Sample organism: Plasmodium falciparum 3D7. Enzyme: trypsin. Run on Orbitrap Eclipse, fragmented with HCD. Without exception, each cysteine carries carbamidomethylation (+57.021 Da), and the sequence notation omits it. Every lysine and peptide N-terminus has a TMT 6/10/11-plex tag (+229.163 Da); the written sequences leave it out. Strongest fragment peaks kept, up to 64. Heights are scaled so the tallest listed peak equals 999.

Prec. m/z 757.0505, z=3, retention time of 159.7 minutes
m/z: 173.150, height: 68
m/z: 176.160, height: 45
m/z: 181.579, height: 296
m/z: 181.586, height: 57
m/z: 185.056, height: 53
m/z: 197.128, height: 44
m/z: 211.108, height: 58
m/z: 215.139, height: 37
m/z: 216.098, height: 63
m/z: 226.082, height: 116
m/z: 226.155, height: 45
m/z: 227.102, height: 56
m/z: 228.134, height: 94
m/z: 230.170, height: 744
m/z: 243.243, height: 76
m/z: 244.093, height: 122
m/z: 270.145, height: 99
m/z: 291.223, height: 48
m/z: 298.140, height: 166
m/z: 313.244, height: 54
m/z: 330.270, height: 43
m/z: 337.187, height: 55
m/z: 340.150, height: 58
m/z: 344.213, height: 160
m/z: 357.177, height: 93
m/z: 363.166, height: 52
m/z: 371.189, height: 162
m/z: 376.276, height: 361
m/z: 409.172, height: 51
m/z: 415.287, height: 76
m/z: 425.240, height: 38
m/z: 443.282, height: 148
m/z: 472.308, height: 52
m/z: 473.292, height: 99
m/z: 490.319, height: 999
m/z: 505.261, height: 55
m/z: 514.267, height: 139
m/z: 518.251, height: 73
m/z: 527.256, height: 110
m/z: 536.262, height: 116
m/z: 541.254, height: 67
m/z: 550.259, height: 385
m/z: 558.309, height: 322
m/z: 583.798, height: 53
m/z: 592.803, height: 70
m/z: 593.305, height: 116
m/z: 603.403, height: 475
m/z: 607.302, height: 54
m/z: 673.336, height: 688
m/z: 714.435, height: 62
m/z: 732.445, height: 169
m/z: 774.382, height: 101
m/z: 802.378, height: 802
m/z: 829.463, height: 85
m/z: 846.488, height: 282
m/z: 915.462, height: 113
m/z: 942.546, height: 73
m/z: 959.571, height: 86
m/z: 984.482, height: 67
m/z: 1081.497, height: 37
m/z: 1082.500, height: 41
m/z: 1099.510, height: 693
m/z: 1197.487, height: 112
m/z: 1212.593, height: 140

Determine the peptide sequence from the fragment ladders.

The precursor appears at m/z 757.0505 with charge 3+; its neutral mass is 2268.130 Da.

y ladder, read from the C-terminal end, beginning with water plus a proton (19.018):
y1 376.276: +357.258 = K(+229.16)
y2 490.319: +114.043 = N
y3 603.403: +113.084 = L/I
y4 732.445: +129.042 = E
y5 846.488: +114.043 = N
y6 959.571: +113.083 = L/I
Subtracting the last y ion from MH+: 1309.57 = a gap, not read here

From the N-terminus, the b series, with one proton (1.007) as its origin:
b1 344.213: +343.206 = N with the terminal +229.16
b2 443.282: +99.069 = V
b3 558.309: +115.027 = D
b4 673.336: +115.027 = D
b5 802.378: +129.042 = E
b6 915.462: +113.084 = L/I
b ion 1197.487: +282.025 = a gap, not read here

From b 1197.487, y 959.571 and the neutral mass: 113.09 = L/I

Together the steps give NVDDEL<gap 282.025>LLNELNK, with each open stretch written as its mass. L is written for L/I.

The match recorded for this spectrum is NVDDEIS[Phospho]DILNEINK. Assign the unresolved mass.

282.025 Da is S[Phospho]D, whose residues add up to 282.025.
Calculated mass 2268.129 Da; observed 2268.130 Da.

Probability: 0.99
Peak labels:
- y2, 490.319
- b5, 802.378
- tag ion, 230.170
- b8-98, 1099.510
- b4, 673.336
- y3, 603.403
- y1, 376.276
- b3, 558.309
- y5, 846.488
- y4, 732.445
- b1, 344.213
- b2, 443.282
- b9-98, 1212.593
- int(NE), 244.093
- int(NE-18), 226.082
- b6, 915.462
- b8, 1197.487
- a5, 774.382
- y2-17, 473.292
- int(LN), 228.134
- int(LNE), 357.177
- y6, 959.571
- y5-17, 829.463
- a2, 415.287
- y6-17, 942.546
- b7-98, 984.482
- int(NE-28), 216.098
- y4-18, 714.435
- y2-18, 472.308